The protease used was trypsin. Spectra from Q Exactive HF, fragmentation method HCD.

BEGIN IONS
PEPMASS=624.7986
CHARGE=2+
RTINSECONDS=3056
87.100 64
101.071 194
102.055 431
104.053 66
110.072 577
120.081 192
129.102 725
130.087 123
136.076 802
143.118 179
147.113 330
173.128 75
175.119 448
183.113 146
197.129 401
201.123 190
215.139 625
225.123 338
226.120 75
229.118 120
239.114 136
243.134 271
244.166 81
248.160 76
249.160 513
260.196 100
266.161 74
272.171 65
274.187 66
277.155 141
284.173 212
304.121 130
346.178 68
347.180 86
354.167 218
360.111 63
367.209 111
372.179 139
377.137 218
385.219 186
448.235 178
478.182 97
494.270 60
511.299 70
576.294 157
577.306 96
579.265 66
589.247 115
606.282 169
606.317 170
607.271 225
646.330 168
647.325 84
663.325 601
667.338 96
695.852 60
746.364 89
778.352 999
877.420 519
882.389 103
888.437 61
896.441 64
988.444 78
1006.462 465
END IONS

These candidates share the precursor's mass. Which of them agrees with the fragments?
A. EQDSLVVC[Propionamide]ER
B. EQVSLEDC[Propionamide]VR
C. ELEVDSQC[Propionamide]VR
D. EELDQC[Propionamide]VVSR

The answer is C. Count the b and y ions that match: 1 for A, 3 for B, 10 for C and 3 for D.

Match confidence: 0.90
Assigned peaks:
175.119  y(1)
274.187  y(2)
448.235  y(3)
576.294  y(4)
663.325  y(5)
778.352  y(6)
877.420  y(7)
1006.462  y(8)
243.134  b(2)
372.179  b(3)
988.444  y(8)-H2O
225.123  b(2)-H2O
354.167  b(3)-H2O
102.055  a(1)
215.139  a(2)
101.071  Q immonium